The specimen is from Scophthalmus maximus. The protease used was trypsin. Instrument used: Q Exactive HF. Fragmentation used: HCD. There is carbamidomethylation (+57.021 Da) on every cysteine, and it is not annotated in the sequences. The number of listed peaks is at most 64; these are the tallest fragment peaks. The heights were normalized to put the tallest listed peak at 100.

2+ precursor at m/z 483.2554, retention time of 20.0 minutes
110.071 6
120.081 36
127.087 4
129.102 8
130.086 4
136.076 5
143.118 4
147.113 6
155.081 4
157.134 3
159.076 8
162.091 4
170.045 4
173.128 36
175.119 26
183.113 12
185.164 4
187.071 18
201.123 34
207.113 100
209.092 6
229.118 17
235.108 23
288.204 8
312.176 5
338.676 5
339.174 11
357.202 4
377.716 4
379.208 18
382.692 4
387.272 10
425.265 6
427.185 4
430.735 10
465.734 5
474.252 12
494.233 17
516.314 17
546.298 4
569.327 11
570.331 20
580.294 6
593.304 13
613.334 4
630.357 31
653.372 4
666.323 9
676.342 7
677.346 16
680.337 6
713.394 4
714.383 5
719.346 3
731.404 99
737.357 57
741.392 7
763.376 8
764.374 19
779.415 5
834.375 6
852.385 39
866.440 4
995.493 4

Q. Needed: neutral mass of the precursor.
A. In daltons, 964.496, from (m/z − 1.00728) × 2.

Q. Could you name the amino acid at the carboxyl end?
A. Arginine, written R.

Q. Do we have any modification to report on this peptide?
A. No, none.

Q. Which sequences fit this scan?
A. SFTNEVIR (confident, 99%)

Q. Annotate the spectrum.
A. 207.113 [a2]; 731.404 [y6]; 120.081 [Imm-F]; 201.123 [int. EV-CO]; 630.357 [y5]; 175.119 [y1]; 235.108 [b2]; 229.118 [int. EV]; 516.314 [y4]; 474.252 [precursor-H2O 2+]; 387.272 [y3]; 430.735 [y7-H2O 2+]; 288.204 [y2]; 714.383 [y6-NH3]; 713.394 [y6-H2O]; 357.202 [y6-H2O 2+]; 613.334 [y5-NH3]

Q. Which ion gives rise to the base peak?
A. At m/z 207.113 the ion is a2, which denotes the first 2 residues (SF), charge 1+, minus CO.